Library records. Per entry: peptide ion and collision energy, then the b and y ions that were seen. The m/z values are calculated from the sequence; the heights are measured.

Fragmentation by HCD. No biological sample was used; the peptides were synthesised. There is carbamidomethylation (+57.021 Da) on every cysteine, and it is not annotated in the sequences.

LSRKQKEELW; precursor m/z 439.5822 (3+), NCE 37
201.12,"6" = b2 / 205.10,"100" = y1 / 307.19,"5" = b5++ / 318.18,"9" = y2 / 357.22,"19" = b3 /
371.24,"23" = b6++ / 435.76,"28" = b7++ / 485.32,"23" = b4 / 500.28,"98" = b8++ / 556.82,"35" = b9++ /
558.81,"1" = y8++ / 602.33,"10" = y9++ / 613.38,"23" = b5 / 704.36,"2" = y5 / 741.47,"19" = b6 /
870.52,"10" = b7 / 999.56,"16" = b8

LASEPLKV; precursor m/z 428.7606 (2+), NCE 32
118.09,"19" = y1 / 185.13,"49" = b2 / 246.18,"66" = y2 / 272.16,"7" = b3 / 359.27,"7" = y3 /
370.22,"8" = b7++ / 456.32,"100" = y4 / 498.26,"4" = b5 / 585.36,"5" = y5 / 672.39,"59" = y6 /
743.43,"59" = y7

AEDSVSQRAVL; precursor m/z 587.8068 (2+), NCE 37
132.10,"6" = y1 / 201.09,"58" = b2 / 231.17,"4" = y2 / 316.11,"19" = b3 / 403.15,"9" = b4 /
437.21,"3" = b8++ / 458.31,"9" = y4 / 586.37,"14" = y5 / 673.40,"100" = y6 / 772.47,"28" = y7 /
859.50,"43" = y8 / 873.41,"12" = b8 / 944.44,"13" = b9 / 974.53,"61" = y9 / 1043.51,"2" = b10 /
1103.57,"2" = y10

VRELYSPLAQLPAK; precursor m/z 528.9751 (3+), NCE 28
147.11,"7" = y1 / 218.15,"2" = y2 / 256.18,"2" = b2 / 314.19,"3" = y6++ / 315.20,"39" = y3 /
331.19,"1" = b5++ / 374.70,"17" = b6++ / 385.22,"2" = b3 / 419.26,"100" = y8++ / 423.23,"22" = b7++ /
428.29,"17" = y4 / 462.78,"11" = y9++ / 479.77,"4" = b8++ / 498.30,"18" = b4 / 515.29,"3" = b9++ /
556.35,"19" = y5 / 579.32,"1" = b10++ / 627.38,"90" = y6 / 661.37,"39" = b5 / 740.47,"34" = y7 /
748.40,"92" = b6 / 837.52,"38" = y8 / 924.55,"4" = y9 / 958.54,"8" = b8 / 1029.57,"2" = b9

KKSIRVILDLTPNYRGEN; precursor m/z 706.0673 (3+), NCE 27
129.10,"23" = b2++ / 133.06,"7" = y1 / 257.20,"4" = b2 / 413.29,"5" = b7++ / 425.20,"59" = y7++ /
469.83,"8" = b8++ / 475.72,"13" = y8++ / 527.34,"28" = b9++ / 583.88,"41" = b10++ / 634.41,"100" = b11++ /
638.29,"4" = y5 / 739.96,"1" = b13++ / 752.33,"6" = y6 / 825.57,"1" = b7 / 830.44,"1" = y14++ /
849.38,"93" = y7 / 930.50,"29" = y16++ / 938.65,"2" = b8 / 950.43,"13" = y8 / 992.57,"3" = b17++ /
994.55,"27" = y17++ / 1053.68,"6" = b9 / 1063.52,"6" = y9 / 1166.76,"7" = b10 / 1178.54,"3" = y10 /
1267.81,"7" = b11 / 1291.63,"2" = y11

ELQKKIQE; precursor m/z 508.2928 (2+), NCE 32
148.06,"13" = y1 / 243.13,"7" = b2 / 276.12,"14" = y2 / 314.19,"2" = b5++ / 371.19,"3" = b3 /
387.23,"7" = y6++ / 389.20,"4" = y3 / 434.77,"16" = b7++ / 443.77,"28" = y7++ / 499.29,"100" = b4 /
517.30,"22" = y4 / 627.38,"9" = b5 / 645.39,"40" = y5 / 740.47,"8" = b6 / 773.45,"24" = y6

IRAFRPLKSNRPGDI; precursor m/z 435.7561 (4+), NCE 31
132.10,"8" = y1 / 247.13,"2" = y2 / 322.70,"5" = b5++ / 357.23,"2" = b9+++ / 371.23,"1" = b6++ /
401.20,"4" = y4 / 427.77,"6" = b7++ / 447.27,"14" = b11+++ / 479.62,"1" = b12+++ / 491.82,"9" = b8++ /
498.63,"11" = b13+++ / 536.97,"100" = b14+++ / 542.98,"16" = y14+++ / 548.81,"2" = y10++ / 557.30,"2" = y5 /
671.35,"2" = y6 / 758.38,"2" = y7

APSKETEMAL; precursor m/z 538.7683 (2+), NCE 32
132.10,"100" = y1 / 169.10,"20" = b2 / 203.14,"89" = y2 / 256.13,"4" = b3 / 307.66,"2" = b6++ /
334.18,"7" = y3 / 372.18,"20" = b7++ / 384.22,"10" = b4 / 437.70,"24" = b8++ / 473.22,"5" = b9++ /
503.25,"22" = y9++ / 513.27,"14" = b5 / 614.31,"12" = b6 / 743.36,"94" = b7 / 821.41,"3" = y7 /
874.40,"96" = b8 / 908.44,"17" = y8 / 945.43,"45" = b9 / 1005.49,"5" = y9

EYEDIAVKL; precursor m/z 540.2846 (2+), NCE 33
132.10,"7" = y1 / 260.20,"100" = y2 / 293.11,"10" = b2 / 359.27,"21" = y3 / 430.30,"43" = y4 /
537.18,"3" = b4 / 543.39,"17" = y5 / 650.27,"1" = b5 / 658.41,"23" = y6 / 721.30,"1" = b6 /
787.46,"24" = y7 / 950.52,"2" = y8

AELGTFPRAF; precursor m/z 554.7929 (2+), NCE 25
166.09,"4" = y1 / 201.09,"100" = b2 / 237.12,"2" = y2 / 314.17,"18" = b3 / 319.18,"2" = y5++ /
369.70,"3" = y6++ / 371.19,"6" = b4 / 393.22,"3" = y3 / 454.75,"26" = y8++ / 472.24,"6" = b5 /
490.28,"66" = y4 / 519.27,"2" = y9++ / 619.31,"3" = b6 / 637.35,"37" = y5 / 738.39,"26" = y6 /
795.41,"87" = y7 / 908.50,"46" = y8 / 943.50,"1" = b9

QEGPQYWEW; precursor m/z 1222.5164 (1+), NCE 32
258.11,"7" = b2 / 315.13,"9" = b3 / 334.14,"6" = y2 / 412.18,"100" = b4 / 540.24,"12" = b5 /
703.30,"20" = b6 / 889.38,"15" = b7 / 908.39,"11" = y6 / 965.42,"10" = y7 / 1018.43,"17" = b8

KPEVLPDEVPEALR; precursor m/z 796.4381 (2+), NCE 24
175.12,"3" = y1 / 226.15,"19" = b2 / 355.20,"7" = b3 / 359.24,"6" = y3 / 454.27,"18" = b4 /
513.27,"3" = y9++ / 567.35,"66" = b5 / 585.34,"8" = y5 / 684.40,"8" = y6 / 732.39,"29" = y13++ /
779.43,"12" = b7 / 813.45,"15" = y7 / 908.47,"4" = b8 / 928.47,"2" = y8 / 1007.54,"6" = b9 /
1025.53,"100" = y9 / 1138.61,"20" = y10 / 1237.68,"8" = y11 / 1366.72,"12" = y12 / 1417.76,"2" = b13 /
1463.77,"6" = y13

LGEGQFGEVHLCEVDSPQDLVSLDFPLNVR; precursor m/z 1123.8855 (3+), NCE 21
598.37,"45" = y5 / 745.44,"36" = y6 / 806.94,"27" = y14++ / 835.88,"9" = b15++ / 850.45,"9" = y15++ /
860.46,"45" = y7 / 973.55,"27" = y8 / 1049.46,"27" = b19++ / 1060.58,"100" = y9 / 1106.00,"36" = b20++ /
1155.54,"55" = b21++ / 1159.65,"36" = y10 / 1199.06,"9" = b22++ / 1313.11,"9" = b24++